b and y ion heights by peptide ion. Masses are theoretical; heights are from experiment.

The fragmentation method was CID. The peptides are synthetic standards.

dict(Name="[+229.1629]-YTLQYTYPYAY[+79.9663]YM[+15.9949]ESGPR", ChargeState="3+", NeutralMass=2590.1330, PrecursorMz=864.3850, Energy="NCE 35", mz=[329.193, 416.225, 494.281, 545.268, 585.220, 607.365, 666.752, 692.303, 715.278, 735.424, 796.810, 847.334, 855.367, 898.487, 928.865, 992.895, 999.535, 1098.396, 1099.961, 1162.598, 1169.433, 1332.497, 1422.714, 1429.549], intensity=[30, 70, 10, 40, 50, 50, 20, 40, 1000, 100, 190, 100, 160, 60, 40, 20, 140, 90, 80, 470, 70, 20, 10, 140], assignment=["y(3)", "y(4)", "b(2)", "y(5)", "y(9)++", "b(3)", "y(10)++", "y(6)", "y(11)++", "b(4)", "y(12)++", "y(13)++", "y(7)", "b(5)", "y(14)++", "y(15)++", "b(6)", "y(8)", "y(17)++", "b(7)", "y(9)", "y(10)", "b(9)", "y(11)"])

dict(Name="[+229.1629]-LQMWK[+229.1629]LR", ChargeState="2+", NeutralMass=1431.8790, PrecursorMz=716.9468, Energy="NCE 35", mz=[288.203, 343.254, 416.274, 471.313, 481.794, 545.823, 573.349, 602.353, 629.891, 645.461, 788.433, 831.540, 962.581, 1090.639, 1145.691, 1258.775], intensity=[74, 648, 111, 722, 19, 185, 629, 722, 852, 407, 259, 629, 611, 1000, 241, 889], assignment=["y(2)", "b(1)", "y(4)++", "b(2)", "y(5)++", "y(6)++", "b(5)++", "b(3)", "b(6)++", "y(3)", "b(4)", "y(4)", "y(5)", "y(6)", "b(5)", "b(6)"])

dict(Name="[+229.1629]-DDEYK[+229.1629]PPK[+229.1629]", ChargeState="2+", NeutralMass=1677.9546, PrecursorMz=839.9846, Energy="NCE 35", mz=[345.197, 376.276, 460.224, 464.323, 473.328, 545.855, 555.298, 570.381, 589.267, 603.824, 610.376, 652.350, 667.890, 752.330, 927.639, 1090.703, 1109.588, 1206.641, 1219.745, 1303.693, 1334.772], intensity=[190, 820, 410, 20, 160, 130, 30, 850, 140, 70, 580, 60, 760, 340, 250, 130, 1000, 20, 260, 50, 250], assignment=["b(1)", "y(1)", "b(2)", "y(4)++", "y(2)", "y(5)++", "b(5)++", "y(3)", "b(3)", "b(6)++", "y(6)++", "b(7)++", "y(7)++", "b(4)", "y(4)", "y(5)", "b(5)", "b(6)", "y(6)", "b(7)", "y(7)"])

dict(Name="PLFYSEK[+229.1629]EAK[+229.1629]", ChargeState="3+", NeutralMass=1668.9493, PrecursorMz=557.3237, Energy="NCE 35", mz=[211.144, 358.213, 376.276, 447.313, 467.310, 521.276, 531.832, 547.808, 575.348, 576.355, 608.308, 612.329, 647.848, 656.879, 730.414, 737.350, 786.956], intensity=[100, 120, 220, 160, 150, 90, 110, 270, 420, 240, 30, 220, 110, 480, 1000, 20, 110], assignment=["b(2)", "b(3)", "y(1)", "y(2)", "y(4)++", "b(4)", "y(5)++", "b(7)++", "y(6)++", "y(3)", "b(5)", "b(8)++", "b(9)++", "y(7)++", "y(8)++", "b(6)", "y(9)++"])

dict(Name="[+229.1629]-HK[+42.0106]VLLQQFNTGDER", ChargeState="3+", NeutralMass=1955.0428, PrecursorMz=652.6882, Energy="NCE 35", mz=[269.171, 304.162, 318.705, 367.229, 375.247, 419.188, 419.688, 431.789, 476.210, 483.717, 495.819, 537.335, 547.747, 559.848, 577.258, 604.289, 633.382, 636.403, 690.404, 691.301, 710.365, 740.927, 749.487, 769.438, 795.418, 826.952, 838.369, 862.571, 891.473, 966.428, 990.630, 1094.486, 1118.688, 1207.570, 1320.654], intensity=[80, 330, 420, 60, 1000, 50, 20, 550, 220, 100, 530, 100, 170, 810, 240, 190, 880, 380, 340, 690, 20, 250, 300, 60, 30, 530, 660, 320, 150, 370, 130, 220, 30, 50, 10], assignment=["b(2)++", "y(2)", "b(3)++", "b(1)", "b(4)++", "y(3)", "y(7)++", "b(5)++", "y(4)", "y(8)++", "b(6)++", "b(2)", "y(9)++", "b(7)++", "y(5)", "y(10)++", "b(8)++", "b(3)", "b(9)++", "y(6)", "y(12)++", "b(10)++", "b(4)", "b(11)++", "y(13)++", "b(12)++", "y(7)", "b(5)", "b(13)++", "y(8)", "b(6)", "y(9)", "b(7)", "y(10)", "y(11)"])

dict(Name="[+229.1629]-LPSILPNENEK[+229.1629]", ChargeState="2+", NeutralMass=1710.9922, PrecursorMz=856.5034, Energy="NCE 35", mz=[343.254, 376.276, 440.307, 480.253, 505.318, 527.339, 593.337, 619.361, 640.423, 685.380, 748.404, 753.507, 862.447, 959.500, 964.603, 1072.584, 1093.646, 1185.668, 1207.688, 1272.700, 1336.731, 1369.752], intensity=[370, 110, 20, 40, 50, 270, 10, 120, 320, 220, 100, 470, 20, 1000, 10, 290, 60, 60, 10, 40, 50, 950], assignment=["b(1)", "y(1)", "b(2)", "y(6)++", "y(2)", "b(3)", "y(8)++", "y(3)", "b(4)", "y(10)++", "y(4)", "b(5)", "y(5)", "y(6)", "b(7)", "y(7)", "b(8)", "y(8)", "b(9)", "y(9)", "b(10)", "y(10)"])